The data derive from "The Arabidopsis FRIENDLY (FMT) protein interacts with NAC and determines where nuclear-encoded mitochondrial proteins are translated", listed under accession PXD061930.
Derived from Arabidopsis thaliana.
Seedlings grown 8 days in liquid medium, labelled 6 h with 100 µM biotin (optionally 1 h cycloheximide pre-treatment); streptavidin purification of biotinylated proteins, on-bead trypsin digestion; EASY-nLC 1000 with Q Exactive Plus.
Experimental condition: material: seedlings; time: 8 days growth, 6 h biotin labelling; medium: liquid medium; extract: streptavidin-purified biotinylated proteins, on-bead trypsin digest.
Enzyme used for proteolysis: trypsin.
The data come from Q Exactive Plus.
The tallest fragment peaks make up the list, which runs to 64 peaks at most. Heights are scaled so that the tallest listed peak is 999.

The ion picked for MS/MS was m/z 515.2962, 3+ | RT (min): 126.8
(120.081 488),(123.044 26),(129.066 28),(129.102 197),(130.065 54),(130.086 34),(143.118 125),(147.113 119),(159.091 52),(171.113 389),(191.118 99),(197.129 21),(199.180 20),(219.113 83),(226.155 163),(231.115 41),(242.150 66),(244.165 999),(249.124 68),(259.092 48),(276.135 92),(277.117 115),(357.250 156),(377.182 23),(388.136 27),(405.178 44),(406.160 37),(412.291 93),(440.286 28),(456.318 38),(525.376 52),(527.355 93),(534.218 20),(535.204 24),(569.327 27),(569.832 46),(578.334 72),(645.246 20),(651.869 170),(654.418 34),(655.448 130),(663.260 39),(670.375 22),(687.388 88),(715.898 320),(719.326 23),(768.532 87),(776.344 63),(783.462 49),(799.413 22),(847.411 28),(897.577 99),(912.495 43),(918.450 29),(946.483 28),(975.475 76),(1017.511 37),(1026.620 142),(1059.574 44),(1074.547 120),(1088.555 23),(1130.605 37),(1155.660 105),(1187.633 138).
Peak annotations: 147.113 (y1) | 244.165 (y2) | 357.250 (y3) | 456.318 (y4) | 527.355 (y5) | 655.448 (y6) | 768.532 (y7) | 897.577 (y8) | 1026.620 (y9) | 1155.660 (y10) | 578.334 (y10++) | 651.869 (y11++) | 687.388 (y12++) | 715.898 (y13++) | 171.113 (b2) | 242.150 (b3) | 776.344 (b7) | 1088.555 (b10) | 1187.633 (b11) | 129.102 (y1-H2O) | 130.086 (y1-NH3) | 226.155 (y2-H2O) | 440.286 (y8-H2O++) | 569.327 (y10-H2O++) | 143.118 (a2) | 129.066 (int GA) | 191.118 (int AF-CO) | 219.113 (int AF) | 249.124 (int FE-CO) | 259.092 (int EE) | 276.135 (int GAF) | 277.117 (int FE) | 388.136 (int EEE) | 405.178 (int GAFE) | 406.160 (int FEE) | 412.291 (int LKAV) | 535.204 (int FEEE) | 120.081 (F immonium)
Assignment: IGAFEEELKAVLPK
How sure: very strong, 99%
Formula: C72H118N16O21
Mass error: +0.7 ppm
Matched intensity: 84%
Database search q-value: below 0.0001
Residues whose order the peaks leave open: none